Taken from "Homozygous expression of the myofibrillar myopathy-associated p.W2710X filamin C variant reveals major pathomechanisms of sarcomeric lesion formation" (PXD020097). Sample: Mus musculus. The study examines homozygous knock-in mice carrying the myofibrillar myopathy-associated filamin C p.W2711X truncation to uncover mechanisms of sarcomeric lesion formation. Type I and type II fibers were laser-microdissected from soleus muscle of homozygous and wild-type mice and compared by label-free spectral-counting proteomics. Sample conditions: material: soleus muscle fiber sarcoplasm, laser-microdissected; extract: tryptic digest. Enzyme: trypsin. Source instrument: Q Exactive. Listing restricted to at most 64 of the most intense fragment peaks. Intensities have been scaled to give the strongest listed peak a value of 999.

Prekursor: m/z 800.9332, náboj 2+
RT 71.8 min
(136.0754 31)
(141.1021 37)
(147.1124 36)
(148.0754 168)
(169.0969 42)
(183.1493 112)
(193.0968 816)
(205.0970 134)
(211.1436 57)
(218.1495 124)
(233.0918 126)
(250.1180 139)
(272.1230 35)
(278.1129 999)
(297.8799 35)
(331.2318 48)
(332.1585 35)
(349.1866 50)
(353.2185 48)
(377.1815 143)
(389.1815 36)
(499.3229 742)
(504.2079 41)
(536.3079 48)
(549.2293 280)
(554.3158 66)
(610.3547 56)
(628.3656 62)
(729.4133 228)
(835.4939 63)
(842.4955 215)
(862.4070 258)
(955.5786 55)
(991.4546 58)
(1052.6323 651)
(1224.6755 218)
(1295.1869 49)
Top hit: [Carbamidomethyl]-YGVGDPILTEPAIAK
Chance of being right: 0.75
Observed mass: 1599.852 Da
Explained peaks: Imm-Y 136.0754 | int PA-CO 141.1021 | y1 147.1124 | int PA 169.0969 | int PI-CO 183.1493 | a1 193.0968 | int PI 211.1436 | y2 218.1495 | a2 250.1180 | int VGD 272.1230 | b2 278.1129 | y3 331.2318 | a3 349.1866 | int PAIA 353.2185 | b3 377.1815 | y5 499.3229 | b5 549.2293 | int PILTE 554.3158 | y6-H2O 610.3547 | y6 628.3656 | y7 729.4133 | y8 842.4955 | y9 955.5786 | y10 1052.6323 | y12 1224.6755